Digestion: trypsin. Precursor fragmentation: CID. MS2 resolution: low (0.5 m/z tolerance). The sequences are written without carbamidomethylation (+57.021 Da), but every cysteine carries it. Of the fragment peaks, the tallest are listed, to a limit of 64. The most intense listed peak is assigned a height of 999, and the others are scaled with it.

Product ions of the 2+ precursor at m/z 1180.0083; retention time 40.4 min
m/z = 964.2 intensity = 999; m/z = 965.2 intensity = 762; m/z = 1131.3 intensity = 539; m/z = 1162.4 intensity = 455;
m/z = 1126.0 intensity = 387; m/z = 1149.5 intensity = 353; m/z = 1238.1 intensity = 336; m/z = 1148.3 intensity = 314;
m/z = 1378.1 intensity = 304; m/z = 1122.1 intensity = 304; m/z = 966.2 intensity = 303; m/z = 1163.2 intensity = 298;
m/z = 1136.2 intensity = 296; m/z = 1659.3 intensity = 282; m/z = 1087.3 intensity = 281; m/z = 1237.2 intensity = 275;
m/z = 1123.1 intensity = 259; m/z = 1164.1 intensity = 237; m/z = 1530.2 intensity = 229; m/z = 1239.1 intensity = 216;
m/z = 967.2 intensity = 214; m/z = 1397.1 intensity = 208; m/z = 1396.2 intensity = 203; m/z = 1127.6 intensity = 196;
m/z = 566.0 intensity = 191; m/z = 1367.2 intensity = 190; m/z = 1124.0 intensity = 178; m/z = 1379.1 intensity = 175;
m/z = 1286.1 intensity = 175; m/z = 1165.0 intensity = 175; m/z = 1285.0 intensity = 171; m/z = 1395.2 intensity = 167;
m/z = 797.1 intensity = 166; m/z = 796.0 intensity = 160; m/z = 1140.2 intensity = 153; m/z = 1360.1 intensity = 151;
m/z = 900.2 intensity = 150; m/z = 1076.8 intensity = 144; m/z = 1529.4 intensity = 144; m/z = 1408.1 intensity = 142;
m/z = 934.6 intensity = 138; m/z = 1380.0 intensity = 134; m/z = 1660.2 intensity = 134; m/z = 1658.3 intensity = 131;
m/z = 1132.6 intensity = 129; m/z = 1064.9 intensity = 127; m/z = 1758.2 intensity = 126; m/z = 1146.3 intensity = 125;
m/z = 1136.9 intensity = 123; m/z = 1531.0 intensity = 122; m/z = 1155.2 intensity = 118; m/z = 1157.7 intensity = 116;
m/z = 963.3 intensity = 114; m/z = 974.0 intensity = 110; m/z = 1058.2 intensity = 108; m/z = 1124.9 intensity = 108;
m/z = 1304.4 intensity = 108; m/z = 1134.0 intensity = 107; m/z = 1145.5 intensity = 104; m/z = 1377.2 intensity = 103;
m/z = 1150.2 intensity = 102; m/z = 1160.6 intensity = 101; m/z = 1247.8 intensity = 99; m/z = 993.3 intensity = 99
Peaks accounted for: 566.0: y(5), 796.0: y(7), 964.2: y(9), 1529.4: y(14), 1658.3: y(15), 993.3: b(9), 1395.2: b(13), 1377.2: b(13)-H2O, 1122.1: b(10) or y(11), 1237.2: b(11) or y(12), 965.2: y(9) isotope
Peptide matches:
* MLNDGAVEYEDGTPATESQM[Oxidation]GK (highly likely)
Calculated mass: 2357.9992 Da
Error: +1.2 ppm
Share of listed intensity explained: 24%
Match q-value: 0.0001
Order taken from the database: M1-V7, E10-T13, P14-A15, T16-E17, S18-K22